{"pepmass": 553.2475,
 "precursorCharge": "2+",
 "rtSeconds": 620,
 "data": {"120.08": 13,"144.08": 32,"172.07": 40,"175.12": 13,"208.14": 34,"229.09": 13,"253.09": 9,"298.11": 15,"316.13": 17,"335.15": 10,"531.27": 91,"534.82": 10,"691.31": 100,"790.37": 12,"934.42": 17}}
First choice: [Carbamidomethyl]-GGGSVC[Carbamidomethyl]PVC[Carbamidomethyl]R
ID confidence: 75%
Neutral mass: 1104.480 Da
Ion assignments:
  691.31 y5
  531.27 y4
  172.07 b2
  144.08 a2
  934.42 y8
  316.13 b4
  298.11 b4-H2O
  229.09 b3
  175.12 y1
  790.37 y6
  335.15 y2

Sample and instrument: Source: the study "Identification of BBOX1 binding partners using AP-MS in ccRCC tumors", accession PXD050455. This sample is of Homo sapiens origin. Sample details: material: cell-derived xenograft tumor; extract: HA-agarose immunoprecipitate, tryptic digest. Protein digestion was performed with trypsin. Fragmentation was carried out by HCD, with Q Exactive HF as the instrument.